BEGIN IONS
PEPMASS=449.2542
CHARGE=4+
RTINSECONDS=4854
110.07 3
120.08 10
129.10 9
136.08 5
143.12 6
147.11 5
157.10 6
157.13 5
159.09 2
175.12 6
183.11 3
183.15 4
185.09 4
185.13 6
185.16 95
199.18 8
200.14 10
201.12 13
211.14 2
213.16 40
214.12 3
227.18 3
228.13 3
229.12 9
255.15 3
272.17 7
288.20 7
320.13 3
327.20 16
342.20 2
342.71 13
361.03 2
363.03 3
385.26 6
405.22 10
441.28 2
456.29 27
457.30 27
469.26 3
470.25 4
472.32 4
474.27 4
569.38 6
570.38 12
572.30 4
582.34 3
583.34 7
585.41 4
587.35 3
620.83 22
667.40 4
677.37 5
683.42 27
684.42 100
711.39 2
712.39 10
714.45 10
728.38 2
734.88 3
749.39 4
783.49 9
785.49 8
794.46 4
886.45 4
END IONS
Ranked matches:
- LVIDLPGSIHYRPGEK: near certain, 99%
Modifications: none | Calculated monoisotopic mass: 1792.9836 Da | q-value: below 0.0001 | Residues the ladder does not order: L1-V2, G7-I9, Y11-E15
Fragment annotation:
147.11  y1
749.39  y6
886.45  y7
572.30  y10²⁺
620.83  y11²⁺
677.37  y12²⁺
734.88  y13²⁺
213.16  b2
129.10  y1-H2O
185.16  a2
342.20  internal IDL
110.07  H immonium
136.08  Y immonium
Looks chimeric with: LVNIALPR, 2+, precursor 448.29. Ions: y1 175.12, y2 272.17, b3 327.20, y3 385.26, y4 456.29, y5 569.38, y6 683.42

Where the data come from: Peptides were generated by digestion with trypsin. The instrument was Orbitrap Exploris 480, and the fragmentation method was HCD.